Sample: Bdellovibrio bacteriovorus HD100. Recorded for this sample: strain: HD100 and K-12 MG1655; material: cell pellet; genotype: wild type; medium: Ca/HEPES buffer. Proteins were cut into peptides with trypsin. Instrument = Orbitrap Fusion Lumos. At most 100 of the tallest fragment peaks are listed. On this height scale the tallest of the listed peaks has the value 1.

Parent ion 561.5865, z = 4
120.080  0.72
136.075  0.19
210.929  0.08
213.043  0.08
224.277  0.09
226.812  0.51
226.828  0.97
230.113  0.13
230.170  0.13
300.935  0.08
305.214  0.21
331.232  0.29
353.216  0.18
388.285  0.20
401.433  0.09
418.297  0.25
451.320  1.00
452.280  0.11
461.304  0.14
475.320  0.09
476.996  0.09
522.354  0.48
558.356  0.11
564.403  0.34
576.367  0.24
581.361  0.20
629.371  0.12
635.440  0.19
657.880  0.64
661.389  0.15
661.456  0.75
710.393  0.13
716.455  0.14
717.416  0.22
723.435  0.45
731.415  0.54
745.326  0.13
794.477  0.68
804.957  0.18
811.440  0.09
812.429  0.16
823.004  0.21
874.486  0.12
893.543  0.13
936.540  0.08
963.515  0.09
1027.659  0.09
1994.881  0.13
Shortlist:
- (tmtpro)-LYEDK(tmtpro)GFFLAK(tmtpro) (prob. 0.99)
Calculated mass: 2242.3183 Da
Mass error: -0.6 ppm
Intensity explained: 37%
Bond coverage: 8 of 10
Protein's organism: Bdellovibrio bacteriovorus
Measured neutral mass: 2242.317 Da
Stretches of unproven order: E3-K5
Ion assignments: 120.080 is Imm-F; 136.075 is Imm-Y; 305.214 is tag ion; 418.297 is b1; 451.320 is y1; 522.354 is y2; 581.361 is b2; 629.371 is b5++; 635.440 is y3; 657.880 is b6++; 731.415 is b7++
Probable co-eluting peptide: (tmtpro)-GLTFAVEPIK(tmtpro) [z=3] - 475.320 is b2; 564.403 is y2; 576.367 is b3; 661.456 is y3; 723.435 is b4; 794.477 is b5; 893.543 is b6